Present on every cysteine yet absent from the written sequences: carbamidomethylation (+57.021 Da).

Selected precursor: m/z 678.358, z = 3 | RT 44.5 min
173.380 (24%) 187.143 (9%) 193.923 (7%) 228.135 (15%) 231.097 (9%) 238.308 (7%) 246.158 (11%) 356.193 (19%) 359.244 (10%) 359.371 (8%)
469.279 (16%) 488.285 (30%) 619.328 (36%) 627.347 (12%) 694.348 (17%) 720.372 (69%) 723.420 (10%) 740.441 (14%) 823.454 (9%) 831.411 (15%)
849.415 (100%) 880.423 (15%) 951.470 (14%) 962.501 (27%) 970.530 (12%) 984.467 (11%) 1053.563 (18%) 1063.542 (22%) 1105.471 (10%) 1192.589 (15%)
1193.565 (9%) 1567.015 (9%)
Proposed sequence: LNQIGTLTETLETMELAR
How sure: very strong
Lower-ranked matches: none found
Modified residues: none; Formula: C86H149N23O31S; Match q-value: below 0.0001; Protein: Enolase (eno, A0A0D8FVC8); Protein's organism: Ferrimicrobium acidiphilum; Measured neutral mass: 2032.052 Da
Peak identities: 246.16 is y2, 359.24 is y3, 488.29 is y4, 619.33 is y5, 720.37 is y6, 849.42 is y7, 962.50 is y8, 1063.54 is y9, 1192.59 is y10, 228.14 is b2, 356.19 is b3, 469.28 is b4, 627.35 is b6, 740.44 is b7, 970.53 is b9, 831.41 is y7-18, 1053.56 is b10-18, 231.10 is int TE

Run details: Sample species: Ferrimicrobium acidiphilum DSM 19497. Sample conditions: strain: DSM 19497; material: cells. Proteins were subjected to digestion with trypsin. For these measurements the instrument was Orbitrap Fusion and fragmentation was done by HCD.